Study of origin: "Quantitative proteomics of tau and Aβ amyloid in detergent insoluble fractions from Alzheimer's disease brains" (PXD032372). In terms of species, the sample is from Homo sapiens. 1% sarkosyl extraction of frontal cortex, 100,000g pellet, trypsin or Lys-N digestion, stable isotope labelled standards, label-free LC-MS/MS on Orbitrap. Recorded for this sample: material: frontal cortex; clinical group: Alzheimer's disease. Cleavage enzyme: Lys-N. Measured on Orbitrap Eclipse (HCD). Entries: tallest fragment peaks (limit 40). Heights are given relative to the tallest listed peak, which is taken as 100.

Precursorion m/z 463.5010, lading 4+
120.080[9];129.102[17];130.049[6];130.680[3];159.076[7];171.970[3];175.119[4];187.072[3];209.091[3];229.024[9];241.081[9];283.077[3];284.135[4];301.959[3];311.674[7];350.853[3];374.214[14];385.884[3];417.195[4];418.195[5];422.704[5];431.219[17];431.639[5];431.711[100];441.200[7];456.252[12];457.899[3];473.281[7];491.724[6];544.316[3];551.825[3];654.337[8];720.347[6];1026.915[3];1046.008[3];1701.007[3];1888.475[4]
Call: KSSPQIRNPPSDAVQRA
Posterior probability: 0.90
Modifications: none; Molecular formula: C77H131N27O26; Precursor error: -0.5 ppm; Explained intensity: 14%; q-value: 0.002; Taxon: Homo sapiens; Measured neutral mass: 1849.975 Da; Residues whose order the peaks leave open: K1-N8, P9-D12, Q15-A17
Marked peaks:
374.214 y3
473.281 y4
544.316 y5
456.252 b8(2+)
654.337 b12(2+)